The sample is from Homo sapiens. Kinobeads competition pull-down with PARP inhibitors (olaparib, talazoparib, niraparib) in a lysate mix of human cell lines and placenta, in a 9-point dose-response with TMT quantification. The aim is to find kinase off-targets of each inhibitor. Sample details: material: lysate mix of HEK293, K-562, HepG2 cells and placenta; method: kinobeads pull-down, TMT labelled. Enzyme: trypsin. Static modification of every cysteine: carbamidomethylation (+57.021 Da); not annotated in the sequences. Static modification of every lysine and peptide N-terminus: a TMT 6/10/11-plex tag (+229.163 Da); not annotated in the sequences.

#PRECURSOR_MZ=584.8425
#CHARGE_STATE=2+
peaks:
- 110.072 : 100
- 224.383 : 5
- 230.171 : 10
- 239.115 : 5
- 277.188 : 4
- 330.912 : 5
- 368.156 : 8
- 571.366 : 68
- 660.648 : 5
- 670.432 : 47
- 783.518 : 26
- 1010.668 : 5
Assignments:
imm(H)	110.072
whole tag	230.171
internal HT	239.115
y3-18	368.156
b3	571.366
b4	670.432
b5	783.518
Top candidate: LLDVIHTE
Confidence in the match: 65%
Observed mass: 1167.670 Da